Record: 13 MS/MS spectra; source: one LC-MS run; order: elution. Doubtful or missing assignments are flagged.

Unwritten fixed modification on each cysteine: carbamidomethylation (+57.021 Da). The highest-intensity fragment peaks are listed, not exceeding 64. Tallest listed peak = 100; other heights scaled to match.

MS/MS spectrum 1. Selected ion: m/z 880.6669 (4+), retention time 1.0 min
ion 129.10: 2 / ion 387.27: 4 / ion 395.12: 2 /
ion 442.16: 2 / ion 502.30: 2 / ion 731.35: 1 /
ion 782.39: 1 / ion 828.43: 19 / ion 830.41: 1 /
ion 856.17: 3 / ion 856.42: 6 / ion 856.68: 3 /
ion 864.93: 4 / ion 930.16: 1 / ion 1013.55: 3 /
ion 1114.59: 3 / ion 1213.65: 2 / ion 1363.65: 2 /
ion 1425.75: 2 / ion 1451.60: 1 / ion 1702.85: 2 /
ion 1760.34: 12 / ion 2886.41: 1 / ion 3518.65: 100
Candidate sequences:
1. DM[Oxidation]DQKPLGS[Phospho]PKRENVDSTPDVTGKPNDDLVR (confidence 0.60)
2. DM[Oxidation]DQKPLGSPKRENVDST[Phospho]PDVTGKPNDDLVR (confidence 0.20)
3. DM[Oxidation]DQKPLGSPKRENVDS[Phospho]TPDVTGKPNDDLVR (confidence 0.10)
The peaks do not settle the modification site.
Identified fragments, taking the likeliest candidate: y_3 = 387.27 | y_4 = 502.30 | y_6 = 731.35 | y_7 = 828.43 | precursor-H3PO4^4 = 856.17 | y_16-NH3^2 = 856.42 | y_16^2 = 864.93 | y_9 = 1013.55 | y_10 = 1114.59 | y_11 = 1213.65 | y_13 = 1425.75 | y_30^2 = 1702.85 | precursor^2 = 1760.34 | y_26 = 2886.41

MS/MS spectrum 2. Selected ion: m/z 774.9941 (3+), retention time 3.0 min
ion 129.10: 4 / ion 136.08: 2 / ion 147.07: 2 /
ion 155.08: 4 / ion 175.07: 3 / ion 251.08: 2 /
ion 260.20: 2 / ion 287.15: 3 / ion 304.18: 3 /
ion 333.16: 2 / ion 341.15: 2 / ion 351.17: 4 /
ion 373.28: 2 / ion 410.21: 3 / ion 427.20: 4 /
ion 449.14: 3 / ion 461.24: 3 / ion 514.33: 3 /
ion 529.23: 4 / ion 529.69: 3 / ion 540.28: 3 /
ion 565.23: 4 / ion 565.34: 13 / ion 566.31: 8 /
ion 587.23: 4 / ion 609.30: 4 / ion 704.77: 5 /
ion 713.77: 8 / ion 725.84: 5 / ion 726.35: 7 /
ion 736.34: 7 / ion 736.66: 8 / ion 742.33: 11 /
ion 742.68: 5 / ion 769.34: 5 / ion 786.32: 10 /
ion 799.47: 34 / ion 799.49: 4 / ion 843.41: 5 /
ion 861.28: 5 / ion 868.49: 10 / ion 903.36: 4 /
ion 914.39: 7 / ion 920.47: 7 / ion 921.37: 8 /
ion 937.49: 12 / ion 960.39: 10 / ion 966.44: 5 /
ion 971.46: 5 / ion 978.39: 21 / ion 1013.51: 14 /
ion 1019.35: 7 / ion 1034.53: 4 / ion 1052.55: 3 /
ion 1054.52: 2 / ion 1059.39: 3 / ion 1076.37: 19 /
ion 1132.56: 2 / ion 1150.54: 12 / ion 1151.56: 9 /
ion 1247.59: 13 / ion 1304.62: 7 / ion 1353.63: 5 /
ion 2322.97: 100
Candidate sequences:
1. SSS[Phospho]SM[Oxidation]RESAGPPSS[Phospho]PGGSGALLK (confidence 0.30)
2. SSSS[Phospho]M[Oxidation]RESAGPPSS[Phospho]PGGSGALLK (confidence 0.30)
3. S[Phospho]SSSM[Oxidation]RESAGPPSS[Phospho]PGGSGALLK (confidence 0.10)
4. SS[Phospho]SSM[Oxidation]RESAGPPSS[Phospho]PGGSGALLK (confidence 0.10)
The peaks do not settle the modification site.
Identified fragments, taking the likeliest candidate: b_2 = 175.07 | y_3 = 373.28 | int PGGSGA = 427.20 | int PPSS[Phospho] = 449.14 | b_10-H2O^2 = 529.69 | b_11^2 = 587.23 | b_14-H3PO4^2 = 713.77 | precursor-H3PO4^3 = 742.33 | y_9 = 799.47 | b_7 = 861.28 | y_10-H3PO4 = 868.49 | b_9-H3PO4 = 921.37 | b_10-H3PO4 = 978.39 | b_9 = 1019.35 | y_12-H3PO4 = 1052.55 | b_10 = 1076.37 | y_12-H2O = 1132.56 | y_12 = 1150.54 | y_13 = 1247.59 | y_14 = 1304.62 | precursor = 2322.97

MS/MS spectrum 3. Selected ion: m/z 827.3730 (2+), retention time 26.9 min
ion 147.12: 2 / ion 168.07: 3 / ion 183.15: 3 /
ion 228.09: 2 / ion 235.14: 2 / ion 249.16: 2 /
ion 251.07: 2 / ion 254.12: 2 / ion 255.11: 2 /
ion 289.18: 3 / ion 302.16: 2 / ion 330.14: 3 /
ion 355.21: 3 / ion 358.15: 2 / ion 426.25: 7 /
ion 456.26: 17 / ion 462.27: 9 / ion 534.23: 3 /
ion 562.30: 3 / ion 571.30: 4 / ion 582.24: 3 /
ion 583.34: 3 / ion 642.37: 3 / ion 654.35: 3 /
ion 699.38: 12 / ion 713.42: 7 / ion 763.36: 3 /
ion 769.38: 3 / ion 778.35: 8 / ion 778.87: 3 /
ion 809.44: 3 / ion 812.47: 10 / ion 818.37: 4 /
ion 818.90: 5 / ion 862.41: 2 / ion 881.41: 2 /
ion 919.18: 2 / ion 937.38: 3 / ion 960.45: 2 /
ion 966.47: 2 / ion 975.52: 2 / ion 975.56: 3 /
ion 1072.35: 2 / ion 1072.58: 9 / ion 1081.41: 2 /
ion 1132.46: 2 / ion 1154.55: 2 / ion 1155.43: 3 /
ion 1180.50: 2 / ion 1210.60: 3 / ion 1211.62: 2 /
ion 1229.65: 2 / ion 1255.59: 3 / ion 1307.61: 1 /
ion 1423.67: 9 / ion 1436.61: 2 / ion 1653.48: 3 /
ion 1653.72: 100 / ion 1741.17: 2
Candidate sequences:
1. ETPSS[Phospho]PYLGSVPSPR (confidence 0.75)
2. ETPS[Phospho]SPYLGSVPSPR (confidence 0.10)
The peaks do not settle the modification site.
Identified fragments, taking the likeliest candidate: y_4 = 456.26 | y_11-H3PO4^2 = 571.30 | y_6 = 642.37 | y_7 = 699.38 | y_8 = 812.47 | precursor-H2O^2 = 818.37 | b_8-H2O = 937.38 | y_9 = 975.52 | y_10 = 1072.58 | b_10-H2O = 1081.41 | b_11-H2O = 1180.50 | y_13 = 1423.67

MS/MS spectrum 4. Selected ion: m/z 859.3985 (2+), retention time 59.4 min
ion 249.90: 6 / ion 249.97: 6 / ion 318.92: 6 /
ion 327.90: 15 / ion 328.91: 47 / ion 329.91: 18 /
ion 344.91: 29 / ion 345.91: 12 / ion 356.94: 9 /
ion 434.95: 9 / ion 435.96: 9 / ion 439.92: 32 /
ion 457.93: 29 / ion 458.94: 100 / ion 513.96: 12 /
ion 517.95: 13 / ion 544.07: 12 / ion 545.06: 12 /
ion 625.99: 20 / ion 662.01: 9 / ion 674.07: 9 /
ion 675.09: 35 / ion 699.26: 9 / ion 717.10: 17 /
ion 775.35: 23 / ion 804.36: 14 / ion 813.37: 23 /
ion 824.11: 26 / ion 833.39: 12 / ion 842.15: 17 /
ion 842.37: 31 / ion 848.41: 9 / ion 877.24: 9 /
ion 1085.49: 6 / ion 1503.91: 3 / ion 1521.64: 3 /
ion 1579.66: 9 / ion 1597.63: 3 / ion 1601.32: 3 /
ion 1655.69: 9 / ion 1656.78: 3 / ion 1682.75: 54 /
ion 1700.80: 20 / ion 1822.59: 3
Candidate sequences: no peptide assigned

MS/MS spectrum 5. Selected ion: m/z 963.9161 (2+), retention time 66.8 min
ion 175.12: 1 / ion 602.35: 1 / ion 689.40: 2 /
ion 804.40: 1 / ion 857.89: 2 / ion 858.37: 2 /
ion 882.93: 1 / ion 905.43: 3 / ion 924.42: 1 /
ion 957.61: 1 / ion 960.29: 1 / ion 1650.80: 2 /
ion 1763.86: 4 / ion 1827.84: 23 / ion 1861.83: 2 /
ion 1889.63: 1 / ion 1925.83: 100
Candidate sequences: unassigned

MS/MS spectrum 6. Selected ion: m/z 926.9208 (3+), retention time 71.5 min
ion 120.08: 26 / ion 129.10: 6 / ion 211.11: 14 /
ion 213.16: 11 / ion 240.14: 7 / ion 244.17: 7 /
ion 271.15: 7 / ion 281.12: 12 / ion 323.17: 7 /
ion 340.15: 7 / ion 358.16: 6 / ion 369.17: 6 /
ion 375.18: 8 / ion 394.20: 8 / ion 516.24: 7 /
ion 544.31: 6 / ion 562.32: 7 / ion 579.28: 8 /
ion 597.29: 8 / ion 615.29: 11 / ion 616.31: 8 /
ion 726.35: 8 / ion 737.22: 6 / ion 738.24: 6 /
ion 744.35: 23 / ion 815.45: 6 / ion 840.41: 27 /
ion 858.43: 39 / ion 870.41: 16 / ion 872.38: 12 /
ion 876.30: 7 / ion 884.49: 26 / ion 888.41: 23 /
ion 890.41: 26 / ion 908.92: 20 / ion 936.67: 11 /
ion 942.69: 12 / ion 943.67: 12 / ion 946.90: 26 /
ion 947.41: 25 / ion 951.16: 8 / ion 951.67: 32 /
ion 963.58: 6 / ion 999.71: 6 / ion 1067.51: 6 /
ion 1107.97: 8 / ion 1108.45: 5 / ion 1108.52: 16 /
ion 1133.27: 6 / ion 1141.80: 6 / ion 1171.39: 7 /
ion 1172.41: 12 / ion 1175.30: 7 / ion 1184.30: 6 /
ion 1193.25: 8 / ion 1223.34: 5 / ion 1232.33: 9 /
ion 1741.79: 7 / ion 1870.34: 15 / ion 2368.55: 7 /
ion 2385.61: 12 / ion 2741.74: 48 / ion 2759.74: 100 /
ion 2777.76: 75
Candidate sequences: no peptide assigned

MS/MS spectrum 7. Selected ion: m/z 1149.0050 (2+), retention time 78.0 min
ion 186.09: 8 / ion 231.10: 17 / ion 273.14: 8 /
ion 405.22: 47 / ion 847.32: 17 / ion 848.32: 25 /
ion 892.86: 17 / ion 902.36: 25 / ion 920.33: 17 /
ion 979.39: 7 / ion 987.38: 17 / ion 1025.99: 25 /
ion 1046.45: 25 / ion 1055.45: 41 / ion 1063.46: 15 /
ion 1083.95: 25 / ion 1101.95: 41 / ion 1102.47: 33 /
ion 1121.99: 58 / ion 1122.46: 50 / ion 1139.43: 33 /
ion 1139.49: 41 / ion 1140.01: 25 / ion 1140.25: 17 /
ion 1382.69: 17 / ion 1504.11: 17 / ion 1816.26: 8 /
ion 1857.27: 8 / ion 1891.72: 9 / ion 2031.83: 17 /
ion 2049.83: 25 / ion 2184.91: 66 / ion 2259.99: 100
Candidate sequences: not identified

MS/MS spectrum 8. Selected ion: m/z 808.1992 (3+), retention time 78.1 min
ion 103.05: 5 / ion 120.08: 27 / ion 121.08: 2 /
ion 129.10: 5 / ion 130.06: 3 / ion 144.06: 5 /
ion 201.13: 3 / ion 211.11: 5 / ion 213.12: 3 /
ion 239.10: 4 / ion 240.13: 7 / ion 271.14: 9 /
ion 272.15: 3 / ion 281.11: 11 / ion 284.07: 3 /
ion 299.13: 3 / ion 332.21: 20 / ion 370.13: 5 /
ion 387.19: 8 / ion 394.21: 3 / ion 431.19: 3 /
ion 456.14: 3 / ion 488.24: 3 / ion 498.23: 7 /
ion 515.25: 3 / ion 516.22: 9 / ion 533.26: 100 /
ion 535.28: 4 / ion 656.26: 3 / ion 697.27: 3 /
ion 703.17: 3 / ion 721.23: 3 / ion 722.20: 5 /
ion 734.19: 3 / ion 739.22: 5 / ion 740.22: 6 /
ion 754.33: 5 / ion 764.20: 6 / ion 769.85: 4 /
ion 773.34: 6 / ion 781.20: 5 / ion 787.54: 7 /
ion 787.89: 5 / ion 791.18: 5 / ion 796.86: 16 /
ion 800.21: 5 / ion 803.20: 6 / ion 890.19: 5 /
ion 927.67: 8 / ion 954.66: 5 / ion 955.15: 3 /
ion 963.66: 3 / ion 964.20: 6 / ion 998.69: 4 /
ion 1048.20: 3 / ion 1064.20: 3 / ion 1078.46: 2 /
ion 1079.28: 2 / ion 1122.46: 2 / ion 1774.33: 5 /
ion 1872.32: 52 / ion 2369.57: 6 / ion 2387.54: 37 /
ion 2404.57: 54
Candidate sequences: unassigned

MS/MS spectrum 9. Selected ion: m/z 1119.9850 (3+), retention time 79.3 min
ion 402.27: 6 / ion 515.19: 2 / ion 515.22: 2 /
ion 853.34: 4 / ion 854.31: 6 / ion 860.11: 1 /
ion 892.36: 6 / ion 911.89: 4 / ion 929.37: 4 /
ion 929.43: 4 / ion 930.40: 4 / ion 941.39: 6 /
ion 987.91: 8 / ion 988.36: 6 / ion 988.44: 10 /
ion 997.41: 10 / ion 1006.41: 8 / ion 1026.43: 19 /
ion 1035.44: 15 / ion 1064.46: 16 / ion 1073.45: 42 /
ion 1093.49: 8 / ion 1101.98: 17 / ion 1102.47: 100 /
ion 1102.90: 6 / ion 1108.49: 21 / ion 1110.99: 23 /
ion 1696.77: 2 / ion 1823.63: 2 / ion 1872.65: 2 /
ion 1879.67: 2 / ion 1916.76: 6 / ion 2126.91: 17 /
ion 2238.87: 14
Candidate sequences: none found

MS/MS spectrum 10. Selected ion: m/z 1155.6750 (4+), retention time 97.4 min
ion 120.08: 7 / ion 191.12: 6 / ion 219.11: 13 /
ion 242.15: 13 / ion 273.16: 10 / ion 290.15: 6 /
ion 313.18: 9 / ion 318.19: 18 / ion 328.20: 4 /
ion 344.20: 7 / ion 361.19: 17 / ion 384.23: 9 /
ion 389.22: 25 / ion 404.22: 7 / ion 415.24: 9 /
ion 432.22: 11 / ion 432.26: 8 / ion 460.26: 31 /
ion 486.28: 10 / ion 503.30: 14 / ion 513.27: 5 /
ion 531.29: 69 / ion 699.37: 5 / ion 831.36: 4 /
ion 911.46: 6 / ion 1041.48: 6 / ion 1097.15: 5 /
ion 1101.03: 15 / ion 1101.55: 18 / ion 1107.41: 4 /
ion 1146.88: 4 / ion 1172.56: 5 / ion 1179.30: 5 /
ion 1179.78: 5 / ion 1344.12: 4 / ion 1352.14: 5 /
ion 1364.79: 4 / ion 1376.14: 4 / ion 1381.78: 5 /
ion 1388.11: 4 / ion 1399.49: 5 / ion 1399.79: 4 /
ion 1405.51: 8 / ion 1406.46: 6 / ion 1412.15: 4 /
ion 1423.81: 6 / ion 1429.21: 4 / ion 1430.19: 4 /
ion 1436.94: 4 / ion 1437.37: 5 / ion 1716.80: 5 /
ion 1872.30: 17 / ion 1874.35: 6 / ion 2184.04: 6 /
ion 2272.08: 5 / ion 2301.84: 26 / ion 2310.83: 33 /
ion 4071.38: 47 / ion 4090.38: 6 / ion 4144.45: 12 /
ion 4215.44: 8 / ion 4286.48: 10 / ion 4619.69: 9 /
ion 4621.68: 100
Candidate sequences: not identified

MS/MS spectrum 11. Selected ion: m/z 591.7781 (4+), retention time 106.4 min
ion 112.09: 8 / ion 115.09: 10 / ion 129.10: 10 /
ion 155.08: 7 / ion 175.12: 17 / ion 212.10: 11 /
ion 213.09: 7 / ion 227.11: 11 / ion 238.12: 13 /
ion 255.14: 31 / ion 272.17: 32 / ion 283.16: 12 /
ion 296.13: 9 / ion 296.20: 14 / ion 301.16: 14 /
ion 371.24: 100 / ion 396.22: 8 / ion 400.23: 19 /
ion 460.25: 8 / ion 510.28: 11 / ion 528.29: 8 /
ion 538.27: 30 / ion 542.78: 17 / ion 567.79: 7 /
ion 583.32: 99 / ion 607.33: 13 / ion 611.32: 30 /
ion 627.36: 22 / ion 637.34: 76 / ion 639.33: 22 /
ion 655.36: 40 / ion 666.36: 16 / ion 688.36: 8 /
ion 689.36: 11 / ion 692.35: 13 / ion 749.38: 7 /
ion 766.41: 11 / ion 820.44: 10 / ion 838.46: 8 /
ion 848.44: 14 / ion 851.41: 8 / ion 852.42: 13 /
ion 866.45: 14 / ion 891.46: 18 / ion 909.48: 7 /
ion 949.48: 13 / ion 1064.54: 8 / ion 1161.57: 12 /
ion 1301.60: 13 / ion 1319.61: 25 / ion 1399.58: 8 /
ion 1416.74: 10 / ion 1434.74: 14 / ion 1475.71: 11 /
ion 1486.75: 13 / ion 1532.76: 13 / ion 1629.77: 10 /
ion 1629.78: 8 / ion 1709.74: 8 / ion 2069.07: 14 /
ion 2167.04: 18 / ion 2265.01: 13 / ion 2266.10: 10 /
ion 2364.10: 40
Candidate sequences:
1. VGSRPGT[Phospho]PGGVSSRPQT[Phospho]PDVPR (confidence 0.85)
2. VGSRPGT[Phospho]PGGVSS[Phospho]RPQTPDVPR (confidence 0.05)
The peaks do not settle the modification site.
Stretches of unproven order: G2-R4, P5-T7, P8-G9, G10-V11, S12-T17, P18-D19
Identified fragments, taking the likeliest candidate: Imm-R-NH3 = 112.09 | a_2 = 129.10 | int PG = 155.08 | y_1 = 175.12 | int PGG = 212.10 | y_2-NH3 = 255.14 | y_2 = 272.17 | int GSR = 301.16 | y_3 = 371.24 | b_4 = 400.23 | y_5 = 583.32 | y_11-H3PO4^2 = 611.32 | b_7-H3PO4 = 637.34 | y_6-H3PO4 = 666.36 | y_13-H3PO4^2 = 689.36 | y_15-H3PO4^2 = 766.41 | b_10-H3PO4 = 848.44 | y_8-H3PO4 = 891.46 | y_11-H2O = 1301.60 | y_11 = 1319.61 | y_14-H3PO4 = 1434.74 | y_13 = 1475.71 | y_15 = 1629.77 | y_21-H3PO4 = 2167.04 | y_21 = 2265.01

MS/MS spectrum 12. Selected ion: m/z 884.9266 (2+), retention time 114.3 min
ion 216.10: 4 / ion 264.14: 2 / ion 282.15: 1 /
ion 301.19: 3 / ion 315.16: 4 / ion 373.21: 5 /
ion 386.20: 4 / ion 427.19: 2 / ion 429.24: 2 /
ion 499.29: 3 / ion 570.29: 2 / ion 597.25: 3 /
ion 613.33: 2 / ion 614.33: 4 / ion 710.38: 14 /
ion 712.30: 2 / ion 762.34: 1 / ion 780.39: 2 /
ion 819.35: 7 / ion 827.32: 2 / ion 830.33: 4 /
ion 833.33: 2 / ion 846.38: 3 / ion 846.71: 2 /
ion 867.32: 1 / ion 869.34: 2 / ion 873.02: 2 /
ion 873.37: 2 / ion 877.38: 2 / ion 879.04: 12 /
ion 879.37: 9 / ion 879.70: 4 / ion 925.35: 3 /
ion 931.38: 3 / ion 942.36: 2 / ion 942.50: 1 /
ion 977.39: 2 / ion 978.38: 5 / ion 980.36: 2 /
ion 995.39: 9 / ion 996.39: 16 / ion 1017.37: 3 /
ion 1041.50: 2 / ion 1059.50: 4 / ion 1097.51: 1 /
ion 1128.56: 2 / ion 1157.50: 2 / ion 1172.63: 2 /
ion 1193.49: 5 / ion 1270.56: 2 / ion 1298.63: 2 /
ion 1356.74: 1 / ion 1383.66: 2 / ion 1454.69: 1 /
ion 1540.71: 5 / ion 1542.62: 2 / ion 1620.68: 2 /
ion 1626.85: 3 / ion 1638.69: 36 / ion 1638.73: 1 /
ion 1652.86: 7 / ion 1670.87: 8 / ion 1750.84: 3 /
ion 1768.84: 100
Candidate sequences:
1. TNVALLSKDDATS[Phospho]PTR (confidence 0.80)
2. TNVALLSKDDAT[Phospho]SPTR (confidence 0.10)
The peaks do not settle the modification site.
Identified fragments, taking the likeliest candidate: b_2 = 216.10 | b_3 = 315.16 | y_3 = 373.21 | b_4 = 386.20 | b_5 = 499.29 | y_6-H3PO4 = 614.33 | y_6 = 712.30 | y_7 = 827.32 | y_8 = 942.36 | y_10-H3PO4 = 1059.50 | y_10 = 1157.50 | y_11 = 1270.56 | y_13-H3PO4 = 1356.74 | y_12 = 1383.66 | y_13 = 1454.69 | precursor = 1768.84

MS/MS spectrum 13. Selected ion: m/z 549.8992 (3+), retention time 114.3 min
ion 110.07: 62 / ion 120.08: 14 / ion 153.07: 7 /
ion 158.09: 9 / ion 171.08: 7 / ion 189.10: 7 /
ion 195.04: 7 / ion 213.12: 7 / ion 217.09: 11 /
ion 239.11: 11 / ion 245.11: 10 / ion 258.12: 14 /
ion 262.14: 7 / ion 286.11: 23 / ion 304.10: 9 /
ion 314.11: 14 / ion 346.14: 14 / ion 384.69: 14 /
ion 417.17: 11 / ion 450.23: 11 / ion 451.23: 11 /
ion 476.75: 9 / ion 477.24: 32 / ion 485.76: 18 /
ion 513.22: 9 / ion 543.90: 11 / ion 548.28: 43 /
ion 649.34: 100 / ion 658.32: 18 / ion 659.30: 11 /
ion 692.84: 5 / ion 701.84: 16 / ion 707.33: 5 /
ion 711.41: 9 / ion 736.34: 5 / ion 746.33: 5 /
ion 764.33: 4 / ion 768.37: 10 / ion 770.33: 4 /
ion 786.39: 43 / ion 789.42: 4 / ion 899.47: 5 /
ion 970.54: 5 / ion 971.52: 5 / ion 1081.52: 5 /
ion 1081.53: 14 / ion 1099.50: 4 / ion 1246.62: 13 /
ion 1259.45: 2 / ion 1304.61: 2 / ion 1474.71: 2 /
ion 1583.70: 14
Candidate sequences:
1. M[Oxidation]SS[Phospho]FEALHTATNSR (confidence 0.90)
2. M[Oxidation]S[Phospho]SFEALHTATNSR (confidence 0.05)
The peaks do not settle the modification site.
Stretches of unproven order: M1-S3, F4-E5, T11-R14
Identified fragments, taking the likeliest candidate: Imm-H = 110.07 | y_1-NH3 = 158.09 | b_2-CH4SO = 171.08 | int HT = 239.11 | b_3-H3PO4 = 304.10 | y_7-H2O^2 = 384.69 | y_8^2 = 450.23 | int EALH = 451.23 | y_9-H2O^2 = 476.75 | y_4 = 477.24 | y_9^2 = 485.76 | precursor-H2O^3 = 543.90 | y_5 = 548.28 | y_6 = 649.34 | y_12-H3PO4^2 = 658.32 | y_13-H3PO4^2 = 701.84 | b_7-H3PO4 = 764.33 | y_7-H2O = 768.37 | y_7 = 786.39 | y_8 = 899.47 | y_10-H2O = 1081.53 | y_11 = 1246.62

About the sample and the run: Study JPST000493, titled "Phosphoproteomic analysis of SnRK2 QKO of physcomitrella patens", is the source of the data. The sample: organism: Physcomitrella patens. Cleavage enzyme: trypsin. Note that the instrument was TripleTOF 5600.